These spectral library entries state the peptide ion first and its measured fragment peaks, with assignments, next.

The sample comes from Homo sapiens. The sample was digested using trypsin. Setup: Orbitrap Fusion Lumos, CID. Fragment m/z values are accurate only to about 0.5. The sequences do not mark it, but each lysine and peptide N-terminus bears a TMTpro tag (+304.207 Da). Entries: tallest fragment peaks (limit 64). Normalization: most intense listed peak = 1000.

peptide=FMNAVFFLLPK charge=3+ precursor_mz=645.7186
(274.6,13)
(434.3,31)
(451.4,79) <y1>
(452.4,16)
(480.4,16)
(481.6,13)
(503.2,13)
(507.9,146) <b6++>
(508.5,27)
(523.7,14)
(537.0,14)
(547.5,69)
(548.4,897) <y2>
(549.4,133) <y2 13C>
(550.6,15)
(552.2,15)
(558.3,26)
(564.5,30)
(565.4,19)
(580.6,35)
(581.5,1000) <b7++>
(588.5,13)
(589.7,41)
(592.3,37)
(593.2,19)
(595.6,17)
(596.4,16)
(601.5,16)
(611.2,13)
(612.5,15)
(617.5,15)
(621.5,18)
(623.9,32)
(624.9,17)
(628.2,14)
(629.4,20)
(631.2,21)
(633.9,21)
(634.7,26)
(636.9,42)
(637.9,25)
(660.5,19)
(661.5,72) <y3>
(662.4,14) <y3 13C>
(664.7,13)
(665.7,15)
(689.9,19)
(693.8,26)
(694.5,789) <b9++>
(695.1,347)
(720.6,17)
(721.7,16)
(734.3,18)
(743.6,16)
(768.5,13)
(774.5,17)
(788.5,25)
(807.4,34)
(808.6,32)
(835.5,17)
(843.9,16)
(867.5,39) <b5>
(1014.6,38) <b6>
(1161.7,15)
How sure: high, 99%

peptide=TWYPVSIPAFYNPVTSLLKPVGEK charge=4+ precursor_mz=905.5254
(388.4,49)
(417.5,42)
(451.4,68) <y1>
(476.5,41)
(510.8,73)
(511.5,42)
(546.5,79)
(567.7,199)
(593.4,39)
(633.4,119) <y6++>
(634.1,84)
(637.5,68) <y3>
(690.2,167) <y7++>
(746.7,73) <y8++>
(755.5,189) <b3>
(756.5,91) <b3 13C>
(790.4,48)
(815.8,42)
(818.9,90)
(824.0,565)
(832.6,39)
(833.6,488) <y5>
(834.6,196) <y5 13C>
(835.6,40)
(872.6,74) <b12++>
(881.0,44)
(886.0,38)
(890.5,63)
(924.3,41)
(930.1,359)
(934.6,36)
(938.6,95) <y12++>
(939.3,112)
(951.6,46) <b5>
(971.2,43)
(990.8,37)
(991.7,47)
(995.5,94) <y13++>
(996.3,87)
(1020.6,105) <b6-H2O>
(1021.7,113)
(1038.5,41) <b6>
(1042.9,38)
(1043.8,40)
(1046.9,64)
(1047.8,37)
(1055.8,61)
(1056.8,46)
(1077.1,48)
(1077.8,95)
(1092.4,50)
(1112.4,152) <b17-H2O++>
(1113.3,82)
(1133.7,63) <b7-H2O>
(1151.0,66) <y15++>
(1151.7,302) <b7>
(1152.7,206) <b7 13C>
(1153.7,58)
(1178.0,98) <b18++>
(1178.8,67)
(1235.0,1000) <y17++>
(1235.9,475)
(1394.1,105) <b19++>
(1394.9,69)
How sure: high, 99%

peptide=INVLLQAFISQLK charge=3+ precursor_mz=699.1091
(388.5,31)
(429.4,62)
(450.4,50)
(451.4,797) <y1>
(452.4,88) <y1 13C>
(493.5,45) <b6++>
(528.9,445) <b7++>
(529.6,121)
(563.4,33)
(564.5,401) <y2>
(565.4,57) <y2 13C>
(566.5,24)
(588.5,20)
(602.4,448) <b8++>
(603.1,135)
(605.3,21)
(631.4,22) <b3>
(645.6,20)
(649.1,69)
(649.9,27)
(651.5,31)
(658.9,446) <b9++>
(659.6,278)
(661.3,21)
(663.4,29)
(665.6,24)
(666.5,28)
(669.5,30)
(675.5,55) <y3-NH3>
(676.4,23)
(677.2,20)
(679.3,29)
(680.3,27)
(681.4,108)
(682.6,36)
(683.5,22)
(684.6,20)
(687.7,72)
(688.6,23)
(690.4,41)
(692.5,34) <y3>
(702.7,32)
(744.4,59)
(749.7,20)
(758.0,23)
(761.6,31)
(762.6,43)
(766.5,42) <b11++>
(767.2,44)
(779.5,153) <y4>
(780.5,44) <y4 13C>
(781.5,29)
(787.5,26)
(814.3,37)
(822.4,20)
(823.0,1000) <b12++>
(823.7,591)
(857.7,44) <b5>
(892.6,34) <y5>
(906.2,20)
(908.0,63)
(985.7,33) <b6>
(1056.7,42) <b7>
(1203.7,29) <b8>
How sure: high, 99%

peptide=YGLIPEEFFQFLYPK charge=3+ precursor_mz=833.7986
(451.3,131) <y1>
(547.4,41)
(548.4,946) <y2>
(549.4,297) <y2 13C>
(550.4,46)
(556.1,72)
(556.7,52)
(561.3,36)
(582.5,82)
(627.7,38)
(638.5,42) <b3>
(663.8,43)
(671.1,73)
(700.6,52)
(701.5,36)
(711.5,239) <y3>
(712.5,107) <y3 13C>
(716.6,41)
(751.5,215) <b4>
(752.5,111) <b4 13C>
(760.1,61)
(762.6,39)
(765.1,56)
(766.1,35)
(778.4,71)
(795.5,41)
(809.1,53)
(813.3,51)
(814.5,37)
(815.9,48)
(816.6,47)
(818.5,55)
(819.6,45)
(822.3,68)
(823.2,45)
(824.8,65)
(825.7,60)
(838.4,118) <b11++>
(839.1,498)
(865.6,40)
(894.9,167) <b12++>
(895.7,1000)
(907.6,46)
(928.5,35)
(951.2,138)
(955.3,49)
(957.3,47)
(968.6,109)
(969.5,183)
(970.7,75)
(971.8,38)
(976.9,765) <b13++>
(977.7,461)
(988.5,53)
(996.4,40)
(997.2,61)
(1003.9,53)
(1025.6,61)
(1038.6,40)
(1071.7,112)
(1072.6,42)
(1111.9,92)
(1173.5,35)
(1202.6,36)
How sure: high, 99%